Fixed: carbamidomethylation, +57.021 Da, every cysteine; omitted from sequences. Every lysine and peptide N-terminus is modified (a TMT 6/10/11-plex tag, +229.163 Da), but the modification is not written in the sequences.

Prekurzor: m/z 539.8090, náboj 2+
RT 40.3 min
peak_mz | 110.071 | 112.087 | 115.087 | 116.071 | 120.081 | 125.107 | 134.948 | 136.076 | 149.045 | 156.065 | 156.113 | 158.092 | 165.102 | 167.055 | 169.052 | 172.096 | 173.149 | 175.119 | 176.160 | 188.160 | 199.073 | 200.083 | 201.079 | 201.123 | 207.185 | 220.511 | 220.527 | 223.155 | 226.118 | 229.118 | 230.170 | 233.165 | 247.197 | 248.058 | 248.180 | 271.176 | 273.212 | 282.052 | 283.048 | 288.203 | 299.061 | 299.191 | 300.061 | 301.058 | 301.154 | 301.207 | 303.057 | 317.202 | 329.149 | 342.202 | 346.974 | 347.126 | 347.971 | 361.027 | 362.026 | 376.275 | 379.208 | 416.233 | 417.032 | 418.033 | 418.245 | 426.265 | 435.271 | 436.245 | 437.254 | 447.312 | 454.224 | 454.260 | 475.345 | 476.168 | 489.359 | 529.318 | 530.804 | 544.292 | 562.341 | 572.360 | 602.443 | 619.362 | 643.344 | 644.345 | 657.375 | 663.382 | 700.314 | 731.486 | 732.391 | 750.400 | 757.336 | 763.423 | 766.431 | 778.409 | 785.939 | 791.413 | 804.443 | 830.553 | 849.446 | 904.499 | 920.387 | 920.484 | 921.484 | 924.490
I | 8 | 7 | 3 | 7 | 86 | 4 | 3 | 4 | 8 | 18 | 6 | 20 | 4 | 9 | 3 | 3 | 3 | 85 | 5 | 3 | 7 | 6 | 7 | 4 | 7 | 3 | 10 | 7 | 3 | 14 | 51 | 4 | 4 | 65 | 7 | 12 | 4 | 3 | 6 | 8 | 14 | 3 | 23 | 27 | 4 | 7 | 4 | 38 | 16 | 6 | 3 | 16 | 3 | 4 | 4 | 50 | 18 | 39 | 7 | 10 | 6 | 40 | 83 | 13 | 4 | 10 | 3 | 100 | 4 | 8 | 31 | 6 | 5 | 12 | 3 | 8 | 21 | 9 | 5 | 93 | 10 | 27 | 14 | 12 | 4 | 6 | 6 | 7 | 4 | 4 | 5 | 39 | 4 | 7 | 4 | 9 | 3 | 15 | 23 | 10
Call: ADLDFLR
ID confidence: very strong, 99%
Mods: only the fixed ones
Chemical formula: C46[13C]4H80N11[15N]O14
Error: +1.2 ppm
Share of listed intensity explained: 40%
Bond coverage: 6 of 6
Measured neutral mass: 1077.603 Da
Order taken from the database: none
Matched peaks:
* 175.119 = y1
* 288.203 = y2
* 435.271 = y3
* 663.382 = y5
* 778.409 = y6
* 301.207 = b1
* 416.233 = b2
* 529.318 = b3
* 644.345 = b4
* 791.413 = b5
* 904.499 = b6
* 158.092 = y1-NH3
* 271.176 = y2-NH3
* 418.245 = y3-NH3
* 273.212 = a1
* 763.423 = a5
* 530.804 = precursor-H2O(2+)
* 112.087 = immonium R-NH3
* 120.081 = immonium F
* 230.170 = whole tag

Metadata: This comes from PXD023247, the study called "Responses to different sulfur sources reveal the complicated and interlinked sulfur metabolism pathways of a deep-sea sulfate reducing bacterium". Species sampled: Oceanidesulfovibrio marinus. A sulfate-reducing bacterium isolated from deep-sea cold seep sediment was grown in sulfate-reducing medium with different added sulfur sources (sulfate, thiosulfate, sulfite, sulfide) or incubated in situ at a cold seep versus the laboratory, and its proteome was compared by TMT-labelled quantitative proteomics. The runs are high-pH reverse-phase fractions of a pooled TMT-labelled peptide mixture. Sample details: run type: fraction series; strain: CS1; material: cells. The peptides come from proteins digested with trypsin. The spectra come from Q Exactive Plus, and fragmentation was by HCD.